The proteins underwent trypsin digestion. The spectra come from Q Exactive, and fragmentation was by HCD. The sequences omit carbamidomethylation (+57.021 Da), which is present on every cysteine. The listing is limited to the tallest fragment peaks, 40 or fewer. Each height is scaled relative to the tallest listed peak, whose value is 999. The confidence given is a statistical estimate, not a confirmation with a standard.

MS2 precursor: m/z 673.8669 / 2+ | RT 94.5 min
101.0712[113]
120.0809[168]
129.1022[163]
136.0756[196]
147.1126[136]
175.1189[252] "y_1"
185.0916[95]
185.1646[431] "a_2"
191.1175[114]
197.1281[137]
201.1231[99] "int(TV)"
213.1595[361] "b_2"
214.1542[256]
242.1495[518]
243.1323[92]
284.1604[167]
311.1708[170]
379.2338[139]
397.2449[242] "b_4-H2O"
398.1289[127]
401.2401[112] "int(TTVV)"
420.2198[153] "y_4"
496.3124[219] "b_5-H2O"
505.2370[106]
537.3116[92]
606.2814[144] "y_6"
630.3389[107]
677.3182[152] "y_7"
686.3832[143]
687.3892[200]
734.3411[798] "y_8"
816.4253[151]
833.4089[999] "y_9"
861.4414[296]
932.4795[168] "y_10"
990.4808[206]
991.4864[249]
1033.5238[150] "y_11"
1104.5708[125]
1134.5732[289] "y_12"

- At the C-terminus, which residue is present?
  Arginine, i.e. R.

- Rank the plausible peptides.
  #1 VITTVVGAADSASR | 99%